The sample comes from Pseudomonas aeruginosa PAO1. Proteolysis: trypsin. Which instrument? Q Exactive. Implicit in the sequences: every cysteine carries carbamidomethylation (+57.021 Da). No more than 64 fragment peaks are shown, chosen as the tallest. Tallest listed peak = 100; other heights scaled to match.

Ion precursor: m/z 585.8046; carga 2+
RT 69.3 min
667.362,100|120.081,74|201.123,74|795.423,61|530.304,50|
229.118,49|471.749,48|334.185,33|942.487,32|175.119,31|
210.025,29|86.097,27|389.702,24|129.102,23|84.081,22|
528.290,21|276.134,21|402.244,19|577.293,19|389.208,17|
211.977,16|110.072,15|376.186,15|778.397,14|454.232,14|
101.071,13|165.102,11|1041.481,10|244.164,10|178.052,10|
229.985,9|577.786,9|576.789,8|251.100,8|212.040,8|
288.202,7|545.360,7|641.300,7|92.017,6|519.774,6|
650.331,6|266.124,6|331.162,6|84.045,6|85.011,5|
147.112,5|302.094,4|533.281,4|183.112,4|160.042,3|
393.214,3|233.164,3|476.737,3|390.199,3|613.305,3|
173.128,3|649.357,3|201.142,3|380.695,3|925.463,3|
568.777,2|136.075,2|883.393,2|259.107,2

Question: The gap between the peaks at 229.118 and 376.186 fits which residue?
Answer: Subtraction gives 147.068, which matches the residue mass of phenylalanine (F) (147.068).

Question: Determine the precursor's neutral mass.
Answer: It is 1169.595 Da, since (m/z − 1.00728) × 2 gives that value.

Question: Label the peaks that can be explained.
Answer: y1 +R at 175.119, y2 +I at 288.202, y3 +N at 402.244, y4 +Q at 530.304, y5 +H at 667.362, y5²⁺ at 334.185, y6 +Q at 795.423, y7 +F at 942.487, y7²⁺ at 471.749, y8²⁺ +L at 528.290, b2 +DL at 229.118, b3 +F at 376.186, b5 +QH at 641.300, y5-NH3 at 650.331, y6-NH3 at 778.397, y6-NH3²⁺ at 389.702, y7-NH3 at 925.463, y8-NH3²⁺ at 519.774, a2 at 201.123, a5 at 613.305, precursor-NH3²⁺ at 577.293, internal-QH at 266.124, internal-FQ at 276.134, immonium Q-NH3 at 84.045, immonium L/I at 86.097, immonium Q at 101.071, immonium H at 110.072, immonium F at 120.081

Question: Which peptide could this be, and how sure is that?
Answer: DLFQHQNIR [firm]

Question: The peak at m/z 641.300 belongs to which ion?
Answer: The signal at m/z 641.300 is annotated b5: the first 5 residues (DLFQH), charge 1+.

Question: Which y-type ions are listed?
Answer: y1, y2, y3, y4, y5, y6, y7 and y8.

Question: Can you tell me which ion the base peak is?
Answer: That's y5 at m/z 667.362, in other words the last 5 residues (HQNIR), charge 1+.